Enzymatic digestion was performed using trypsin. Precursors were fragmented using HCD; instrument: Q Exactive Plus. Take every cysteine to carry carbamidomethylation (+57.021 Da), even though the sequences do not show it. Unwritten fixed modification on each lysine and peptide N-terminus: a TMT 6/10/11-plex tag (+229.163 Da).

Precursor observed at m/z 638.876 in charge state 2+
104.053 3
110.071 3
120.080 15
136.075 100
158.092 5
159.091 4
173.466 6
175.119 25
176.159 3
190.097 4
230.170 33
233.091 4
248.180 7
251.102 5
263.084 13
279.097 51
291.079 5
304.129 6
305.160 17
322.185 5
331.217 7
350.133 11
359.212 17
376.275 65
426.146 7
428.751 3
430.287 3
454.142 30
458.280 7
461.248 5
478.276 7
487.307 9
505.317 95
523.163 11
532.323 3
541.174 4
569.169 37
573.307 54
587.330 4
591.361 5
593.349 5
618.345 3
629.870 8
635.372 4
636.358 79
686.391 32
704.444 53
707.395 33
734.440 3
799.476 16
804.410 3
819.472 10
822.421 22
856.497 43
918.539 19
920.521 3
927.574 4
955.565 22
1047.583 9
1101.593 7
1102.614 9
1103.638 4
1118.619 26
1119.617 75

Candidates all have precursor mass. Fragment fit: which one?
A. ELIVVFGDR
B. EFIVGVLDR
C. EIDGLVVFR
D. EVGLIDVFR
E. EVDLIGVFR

E
How many b and y ions does each candidate match? 4 for A, 4 for B, 8 for C, 9 for D and 14 for E.

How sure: 0.99
Fragment ions: Imm-F (120.080); y1-NH3 (158.092); y1 (175.119); whole tag (230.170); y2-NH3 (305.160); y2 (322.185); a1 (331.217); b1 (359.212); a2 (430.287); b2 (458.280); y4-NH3 (461.248); y4 (478.276); b3 (573.307); y5 (591.361); precursor-H2O++ (629.870); b4 (686.391); y6 (704.444); b5 (799.476); y7 (819.472); b6 (856.497); y8 (918.539); a7 (927.574); b7 (955.565)